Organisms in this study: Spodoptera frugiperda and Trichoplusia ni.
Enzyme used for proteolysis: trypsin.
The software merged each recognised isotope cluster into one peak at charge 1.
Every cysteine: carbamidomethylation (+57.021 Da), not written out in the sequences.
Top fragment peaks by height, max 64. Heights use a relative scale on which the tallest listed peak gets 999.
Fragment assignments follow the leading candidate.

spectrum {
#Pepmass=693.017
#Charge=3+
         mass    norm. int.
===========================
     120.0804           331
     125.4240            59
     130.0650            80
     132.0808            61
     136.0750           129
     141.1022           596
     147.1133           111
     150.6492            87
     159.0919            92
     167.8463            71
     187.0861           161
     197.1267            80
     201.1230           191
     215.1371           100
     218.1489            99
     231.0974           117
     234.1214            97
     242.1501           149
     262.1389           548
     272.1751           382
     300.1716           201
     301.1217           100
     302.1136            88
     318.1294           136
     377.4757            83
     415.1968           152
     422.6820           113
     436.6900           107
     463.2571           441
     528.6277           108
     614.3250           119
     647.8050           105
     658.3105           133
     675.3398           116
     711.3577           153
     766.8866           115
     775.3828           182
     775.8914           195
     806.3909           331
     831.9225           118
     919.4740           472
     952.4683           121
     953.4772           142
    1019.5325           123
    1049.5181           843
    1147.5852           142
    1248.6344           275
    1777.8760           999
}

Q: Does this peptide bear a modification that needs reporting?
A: No, none to report.

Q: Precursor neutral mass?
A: It is 2076.029 Da, since (m/z − 1.00728) × 3 gives that value.

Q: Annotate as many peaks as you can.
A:
| m/z | ion |
|---|---|
| 147.1133 | y1 +K |
| 218.1489 | y2 +A |
| 806.3909 | y7 |
| 919.4740 | y8 +L |
| 1147.5852 | y10 +EV |
| 1248.6344 | y11 +T |
| 775.3828 | y14++ +ETA |
| 831.9225 | y15++ +L |
| 1777.8760 | y16 +D |
| 300.1716 | b2 +LW |
| 415.1968 | b3 +D |
| 201.1230 | y2-NH3 |
| 272.1751 | a2 |
| 231.0974 | int ET |
| 302.1136 | int WD |
| 159.0919 | imm. W |
| 775.8914 | y14++ isotope |

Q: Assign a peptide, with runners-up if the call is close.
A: LWDLETATEVLHQEGHAK
Confidence: 99%

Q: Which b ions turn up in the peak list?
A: b2 and b3.

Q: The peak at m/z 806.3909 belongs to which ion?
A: m/z 806.3909 represents y7, namely the last 7 residues (HQEGHAK), charge 1+.

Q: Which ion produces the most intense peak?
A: mz=1777.8760; ion=y16; description=the last 16 residues (DLETATEVLHQEGHAK), charge 1+